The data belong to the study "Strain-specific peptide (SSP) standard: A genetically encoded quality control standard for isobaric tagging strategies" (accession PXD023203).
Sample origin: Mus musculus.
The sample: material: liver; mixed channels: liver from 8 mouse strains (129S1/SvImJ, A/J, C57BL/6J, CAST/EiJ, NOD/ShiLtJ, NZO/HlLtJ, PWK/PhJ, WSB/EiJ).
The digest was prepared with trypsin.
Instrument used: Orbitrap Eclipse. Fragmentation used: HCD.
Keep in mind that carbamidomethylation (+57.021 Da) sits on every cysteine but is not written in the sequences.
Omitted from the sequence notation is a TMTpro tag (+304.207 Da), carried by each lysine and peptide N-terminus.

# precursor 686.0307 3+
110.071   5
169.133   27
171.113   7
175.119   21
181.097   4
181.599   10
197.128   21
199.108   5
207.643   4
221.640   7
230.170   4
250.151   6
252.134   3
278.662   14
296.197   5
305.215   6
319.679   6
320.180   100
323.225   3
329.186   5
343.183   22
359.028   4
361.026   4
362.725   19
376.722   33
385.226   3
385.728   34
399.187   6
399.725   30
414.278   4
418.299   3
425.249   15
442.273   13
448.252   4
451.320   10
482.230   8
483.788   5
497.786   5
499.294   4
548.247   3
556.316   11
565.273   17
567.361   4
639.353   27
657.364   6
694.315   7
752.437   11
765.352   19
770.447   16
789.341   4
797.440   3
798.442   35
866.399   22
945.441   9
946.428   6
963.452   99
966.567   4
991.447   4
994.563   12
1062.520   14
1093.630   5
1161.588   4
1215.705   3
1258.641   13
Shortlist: unassigned
Measured neutral mass: 2055.070 Da